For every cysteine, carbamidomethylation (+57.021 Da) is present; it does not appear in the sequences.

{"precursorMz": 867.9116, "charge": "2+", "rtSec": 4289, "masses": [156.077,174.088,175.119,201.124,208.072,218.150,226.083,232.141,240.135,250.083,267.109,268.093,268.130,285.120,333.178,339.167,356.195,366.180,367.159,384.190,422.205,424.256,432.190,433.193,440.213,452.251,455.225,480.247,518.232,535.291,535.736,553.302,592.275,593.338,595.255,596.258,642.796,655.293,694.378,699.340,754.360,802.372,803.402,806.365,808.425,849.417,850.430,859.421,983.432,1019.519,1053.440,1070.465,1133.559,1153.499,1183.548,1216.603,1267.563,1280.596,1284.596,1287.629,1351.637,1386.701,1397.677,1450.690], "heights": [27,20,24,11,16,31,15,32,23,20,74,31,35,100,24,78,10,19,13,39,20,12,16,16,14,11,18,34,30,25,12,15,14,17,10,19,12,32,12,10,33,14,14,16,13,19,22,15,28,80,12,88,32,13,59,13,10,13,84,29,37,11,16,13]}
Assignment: [+42.0106]-NQVAM[+15.9949]NPNNTIFDAK (prob. 65%)
Neutral mass: 1733.809 Da
Peak identities: y2 +AK (218.150); y3 +D (333.178); y4 +F (480.247); y6 +TI (694.378); y7 +N (808.425); y9 +PN (1019.519); y10 +N (1133.559); y11 +M[+15.9949] (1280.596); y12 +A (1351.637); y13 +V (1450.690); b2 +[+42.0106]-NQ (285.120); b3 +V (384.190); b4 +A (455.225); y2-NH3 (201.124); y11-CH4SO (1216.603); y12-CH4SO (1287.629); y13-CH4SO (1386.701); b2-H2O (267.109); b2-NH3 (268.093); b3-H2O (366.180); b3-NH3 (367.159); a3 (356.195); internal VAM[+15.9949]N (432.190)

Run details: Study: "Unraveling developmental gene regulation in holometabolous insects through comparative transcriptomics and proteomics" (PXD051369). The sample comes from Bombyx mori. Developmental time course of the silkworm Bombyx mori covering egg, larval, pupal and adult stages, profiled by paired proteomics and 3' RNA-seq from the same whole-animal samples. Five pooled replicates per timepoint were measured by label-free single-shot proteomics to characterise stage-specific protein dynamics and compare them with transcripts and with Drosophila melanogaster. Recorded for this sample: material: whole animal; time: pupa, day 3 post-pupation; stage: pupa. For digestion, trypsin was used. Fragmentation: HCD; instrument: Orbitrap Exploris 480.